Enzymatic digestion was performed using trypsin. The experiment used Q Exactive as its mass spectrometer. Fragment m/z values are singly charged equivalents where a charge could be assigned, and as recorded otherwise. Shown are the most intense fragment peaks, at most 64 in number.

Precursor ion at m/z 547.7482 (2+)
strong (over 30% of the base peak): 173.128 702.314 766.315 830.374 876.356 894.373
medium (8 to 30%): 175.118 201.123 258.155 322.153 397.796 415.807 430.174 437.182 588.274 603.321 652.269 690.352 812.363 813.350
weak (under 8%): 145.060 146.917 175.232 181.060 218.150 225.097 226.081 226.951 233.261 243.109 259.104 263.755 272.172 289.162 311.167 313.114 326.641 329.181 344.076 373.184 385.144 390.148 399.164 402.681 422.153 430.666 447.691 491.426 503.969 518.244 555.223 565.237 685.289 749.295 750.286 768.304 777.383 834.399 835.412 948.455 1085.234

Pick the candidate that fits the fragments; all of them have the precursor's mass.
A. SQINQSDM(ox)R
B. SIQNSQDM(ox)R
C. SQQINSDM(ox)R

Option B, SIQNSQDM(ox)R. The number of matched b and y ions is 7 for A, 11 for B and 3 for C.

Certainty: 99%
Matched peaks: 175.118 is y1, 322.153 is y2, 437.182 is y3, 565.237 is y4, 652.269 is y5, 326.641 is y5^2+, 766.315 is y6, 894.373 is y7, 447.691 is y7^2+, 201.123 is b2, 329.181 is b3, 258.155 is y2-64, 373.184 is y3-64, 588.274 is y5-64, 702.314 is y6-64, 749.295 is y6-17, 830.374 is y7-64, 876.356 is y7-18, 311.167 is b3-18, 173.128 is a2, 243.109 is internal-QN